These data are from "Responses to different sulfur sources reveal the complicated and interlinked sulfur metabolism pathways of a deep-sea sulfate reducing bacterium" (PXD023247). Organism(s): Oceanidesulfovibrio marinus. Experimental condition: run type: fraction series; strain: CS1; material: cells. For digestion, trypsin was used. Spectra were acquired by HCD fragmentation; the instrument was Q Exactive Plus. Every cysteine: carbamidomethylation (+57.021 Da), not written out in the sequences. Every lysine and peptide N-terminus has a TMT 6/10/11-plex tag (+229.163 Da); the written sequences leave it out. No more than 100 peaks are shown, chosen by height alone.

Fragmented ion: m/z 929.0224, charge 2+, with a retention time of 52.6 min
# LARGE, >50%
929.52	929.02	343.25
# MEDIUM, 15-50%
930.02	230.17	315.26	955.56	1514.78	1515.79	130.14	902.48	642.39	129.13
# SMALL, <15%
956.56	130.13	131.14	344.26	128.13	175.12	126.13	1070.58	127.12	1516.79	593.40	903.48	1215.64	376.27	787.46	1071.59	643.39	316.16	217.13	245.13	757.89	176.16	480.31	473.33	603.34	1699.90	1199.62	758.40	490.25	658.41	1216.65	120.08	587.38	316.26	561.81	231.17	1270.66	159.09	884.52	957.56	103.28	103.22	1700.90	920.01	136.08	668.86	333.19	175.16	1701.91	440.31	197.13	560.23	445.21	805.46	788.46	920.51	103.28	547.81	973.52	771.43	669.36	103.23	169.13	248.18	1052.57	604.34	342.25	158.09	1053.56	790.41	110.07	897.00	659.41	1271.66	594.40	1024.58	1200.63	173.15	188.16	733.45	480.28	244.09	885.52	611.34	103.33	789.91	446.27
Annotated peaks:
- y1, 175.12
- y3, 333.19
- y4, 446.27
- y6, 642.39
- y7, 771.43
- y8, 884.52
- y9, 955.56
- y10, 1070.58
- y11, 1199.62
- y12, 1270.66
- y14, 1514.78
- y14++, 757.89
- b1, 343.25
- b2, 440.31
- b3, 587.38
- b4, 658.41
- b5, 787.46
- b6, 902.48
- b7, 973.52
- b9, 1215.64
- y1-NH3, 158.09
- y3-NH3, 316.16
- y10-H2O, 1052.57
- y10-NH3, 1053.56
- a1, 315.26
- prec-H2O++, 920.01
- prec++, 929.02
- internal-PV-CO, 169.13
- internal-PV, 197.13
- internal-PF-CO, 217.13
- internal-PF, 245.13
- internal-PFAE, 445.21
- internal-PFAEN(+0.98), 560.23
- imm F, 120.08
- cleaved tag, 230.17
- reporter ion, 126.13
- reporter ion, 127.12
- reporter ion, 128.13
- reporter ion, 129.13
- reporter ion, 130.13
- reporter ion, 130.14
- reporter ion, 131.14
- cleaved tag isotope, 231.17
- a1 isotope, 316.26
- b1 isotope, 344.26
- y6 isotope, 643.39
- y14++ isotope, 758.40
- b5 isotope, 788.46
- y8 isotope, 885.52
- b6 isotope, 903.48
- prec-H2O++ isotope, 920.51
- prec++ isotope, 929.52
- prec++ 2nd isotope, 930.02
- y9 isotope, 956.56
- y9 2nd isotope, 957.56
- y10 isotope, 1071.59
- y11 isotope, 1200.63
- b9 isotope, 1216.65
- y12 isotope, 1271.66
- y14 isotope, 1515.79
- y14 2nd isotope, 1516.79
Putative peptide: LPFAEN(+0.98)ALEPVISAR (near certain)
Mods: deamidation on N6
Formula: C82[13C]4H138N19[15N]O25
Calculated mass: 1856.0247 Da
Mass error: +3.0 ppm
Cleavages seen: 12 of 14
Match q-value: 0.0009
Neutral mass: 1856.030 Da